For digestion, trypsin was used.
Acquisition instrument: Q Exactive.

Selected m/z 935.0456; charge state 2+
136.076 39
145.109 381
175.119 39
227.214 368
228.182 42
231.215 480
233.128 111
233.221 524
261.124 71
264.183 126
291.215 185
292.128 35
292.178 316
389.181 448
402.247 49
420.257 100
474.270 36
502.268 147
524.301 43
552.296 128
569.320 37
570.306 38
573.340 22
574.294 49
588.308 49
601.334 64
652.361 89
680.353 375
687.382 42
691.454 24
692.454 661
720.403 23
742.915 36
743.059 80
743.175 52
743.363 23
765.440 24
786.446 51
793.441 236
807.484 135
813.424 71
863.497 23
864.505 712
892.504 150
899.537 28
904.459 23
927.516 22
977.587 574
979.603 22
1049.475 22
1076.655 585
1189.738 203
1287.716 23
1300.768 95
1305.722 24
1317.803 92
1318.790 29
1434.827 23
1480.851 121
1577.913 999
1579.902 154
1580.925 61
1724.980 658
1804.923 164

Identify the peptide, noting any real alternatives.
#1 [iTRAQ4plex]-FPYQIVIGDK[iTRAQ4plex]EK[iTRAQ4plex] [near certain]

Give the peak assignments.
136.076 immonium Y | 145.109 intact tag | 233.128 int(PY-CO) | 261.124 int(PY) | 264.183 a1 | 291.215 y1 | 292.128 int(YQ) | 292.178 b1 | 389.181 int(PYQ) | 402.247 y2-H2O | 420.257 y2 | 502.268 int(PYQI) | 524.301 a3 | 552.296 b3 | 574.294 int(GDK[iTRAQ4plex]E) | 601.334 int(PYQIV) | 652.361 a4 | 680.353 b4 | 692.454 y3 | 765.440 a5 | 793.441 b5 | 807.484 y4 | 864.505 y5 | 892.504 b6 | 977.587 y6 | 1076.655 y7 | 1189.738 y8 | 1300.768 y9-NH3 | 1317.803 y9 | 1480.851 y10 | 1577.913 y11

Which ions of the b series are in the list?
b1, b3, b4, b5 and b6.

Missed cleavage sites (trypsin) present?
1 missed: after K10.

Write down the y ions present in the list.
y1, y2, y3, y4, y5, y6, y7, y8, y9, y10 and y11.